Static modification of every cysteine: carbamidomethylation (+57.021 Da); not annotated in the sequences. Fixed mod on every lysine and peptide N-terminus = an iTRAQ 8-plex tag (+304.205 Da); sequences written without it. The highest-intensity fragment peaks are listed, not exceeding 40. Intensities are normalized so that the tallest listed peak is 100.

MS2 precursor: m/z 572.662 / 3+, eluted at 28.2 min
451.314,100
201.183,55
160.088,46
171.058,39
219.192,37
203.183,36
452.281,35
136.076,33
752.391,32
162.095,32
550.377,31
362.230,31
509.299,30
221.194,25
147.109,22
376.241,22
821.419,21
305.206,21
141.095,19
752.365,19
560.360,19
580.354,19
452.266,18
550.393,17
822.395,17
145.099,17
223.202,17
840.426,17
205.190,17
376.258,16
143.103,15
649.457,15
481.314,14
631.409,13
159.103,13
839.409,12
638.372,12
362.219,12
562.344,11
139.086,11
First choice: GFQDSVEVVK [confident]
Formula: C63[13C]14H126N18[15N]2O23
Monoisotopic mass: 1714.9715 Da
Share of listed intensity explained: 29%
Backbone bonds with an ion: 7 of 9
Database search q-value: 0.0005
What each peak is:
451.314,100 y1
201.183,55 unknown
160.088,46 unknown
171.058,39 unknown
219.192,37 unknown
203.183,36 unknown
452.281,35 unknown
136.076,33 unknown
752.391,32 b4
162.095,32 unknown
550.377,31 unknown
362.230,31 b1
509.299,30 b2
221.194,25 unknown
147.109,22 unknown
376.241,22 unknown
821.419,21 b5-H2O
305.206,21 unknown
141.095,19 unknown
752.365,19 unknown
560.360,19 unknown
580.354,19 unknown
452.266,18 unknown
550.393,17 y2
822.395,17 b5-NH3
145.099,17 unknown
223.202,17 unknown
840.426,17 unknown
205.190,17 unknown
376.258,16 unknown
143.103,15 unknown
649.457,15 y3
481.314,14 a2
631.409,13 unknown
159.103,13 unknown
839.409,12 b5
638.372,12 unknown
362.219,12 unknown
562.344,11 unknown
139.086,11 unknown

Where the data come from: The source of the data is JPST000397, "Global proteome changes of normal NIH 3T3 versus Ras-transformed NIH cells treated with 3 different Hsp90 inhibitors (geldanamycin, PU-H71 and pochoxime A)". Taxonomy: Mus musculus. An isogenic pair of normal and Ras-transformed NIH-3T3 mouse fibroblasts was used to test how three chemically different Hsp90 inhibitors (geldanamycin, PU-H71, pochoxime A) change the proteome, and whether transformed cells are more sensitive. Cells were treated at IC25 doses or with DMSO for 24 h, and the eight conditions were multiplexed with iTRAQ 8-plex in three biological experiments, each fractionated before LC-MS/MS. Sample conditions: material: cultured fibroblast cells; time: 24 h treatment; medium: DMEM with 10% fetal bovine serum; mixed in run: normal NIH-3T3 and Ras-transformed NIH-3T3 cells treated with vehicle (DMSO), geldanamycin, PU-H71 or pochoxime A. The enzyme used for digestion was trypsin. The spectra were recorded on TripleTOF 5600.